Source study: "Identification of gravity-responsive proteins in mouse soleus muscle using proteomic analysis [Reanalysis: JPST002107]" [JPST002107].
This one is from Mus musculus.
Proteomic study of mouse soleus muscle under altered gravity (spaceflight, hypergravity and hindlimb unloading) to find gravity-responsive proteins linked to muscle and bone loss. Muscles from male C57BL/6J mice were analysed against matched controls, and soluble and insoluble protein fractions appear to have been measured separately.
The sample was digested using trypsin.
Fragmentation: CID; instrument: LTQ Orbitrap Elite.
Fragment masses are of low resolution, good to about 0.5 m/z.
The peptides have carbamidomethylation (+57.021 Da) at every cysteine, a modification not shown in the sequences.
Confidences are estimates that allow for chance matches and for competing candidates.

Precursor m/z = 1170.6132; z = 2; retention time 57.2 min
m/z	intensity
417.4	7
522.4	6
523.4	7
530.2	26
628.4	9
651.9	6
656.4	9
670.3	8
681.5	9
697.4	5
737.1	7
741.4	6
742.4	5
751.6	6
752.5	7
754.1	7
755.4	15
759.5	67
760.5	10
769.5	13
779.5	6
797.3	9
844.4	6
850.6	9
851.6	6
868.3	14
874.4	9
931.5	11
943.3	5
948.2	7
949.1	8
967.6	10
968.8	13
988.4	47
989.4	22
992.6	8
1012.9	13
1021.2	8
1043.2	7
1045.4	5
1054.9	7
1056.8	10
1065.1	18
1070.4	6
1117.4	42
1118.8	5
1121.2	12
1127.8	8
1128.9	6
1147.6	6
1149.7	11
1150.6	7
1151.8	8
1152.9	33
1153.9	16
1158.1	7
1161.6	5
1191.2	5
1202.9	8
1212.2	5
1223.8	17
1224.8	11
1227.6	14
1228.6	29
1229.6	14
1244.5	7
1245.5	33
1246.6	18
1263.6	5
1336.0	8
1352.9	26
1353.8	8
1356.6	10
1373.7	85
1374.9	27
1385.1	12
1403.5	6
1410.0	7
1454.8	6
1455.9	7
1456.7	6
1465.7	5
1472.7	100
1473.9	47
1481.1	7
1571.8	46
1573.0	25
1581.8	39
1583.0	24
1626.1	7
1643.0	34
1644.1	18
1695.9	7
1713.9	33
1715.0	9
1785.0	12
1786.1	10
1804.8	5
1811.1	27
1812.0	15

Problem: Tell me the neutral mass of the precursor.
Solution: Using (m/z − 1.00728) × 2, the mass is 2339.212 Da.

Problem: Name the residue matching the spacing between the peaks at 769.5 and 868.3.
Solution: Delta = 98.8; match: valine (V) (residue mass 99.1).

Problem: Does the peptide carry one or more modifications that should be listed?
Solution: Negative.

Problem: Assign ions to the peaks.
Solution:
ion	m/z
y_3	417.4
y_4	530.2
y_6	759.5
y_7	874.4
y_8	931.5
y_9	988.4
y_10	1117.4
y_11	1245.5
y_12	1373.7
y_13	1472.7
y_13^2	737.1
y_14	1571.8
y_15	1643.0
y_16	1713.9
y_17	1785.0
y_19^2	1021.2
y_21^2	1121.2
b_8	769.5
b_9	868.3
b_10	967.6
b_12	1223.8
b_13	1352.9
b_14	1410.0
b_16	1581.8
b_18	1811.1
y_5-NH3	628.4
y_11-H2O	1227.6
y_11-NH3	1228.6
y_12-NH3	1356.6
y_13-H2O	1454.8
b_7-NH3	681.5
b_8-H2O	751.6
b_8-NH3	752.5
b_9-H2O	850.6
a_7	670.3
precursor-H2O^2	1161.6
y_6 isotope	760.5
y_9 isotope	989.4
b_12 isotope	1224.8
y_11-NH3 isotope	1229.6
y_11 isotope	1246.6
b_13 isotope	1353.8
y_12 isotope	1374.9
y_14 isotope	1573.0
y_15 isotope	1644.1
y_16 isotope	1715.0
y_17 isotope	1786.1
b_18 isotope	1812.0

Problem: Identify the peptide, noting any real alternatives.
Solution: VLSQQAAAVVKQEGGDNDLIER - confident, 99%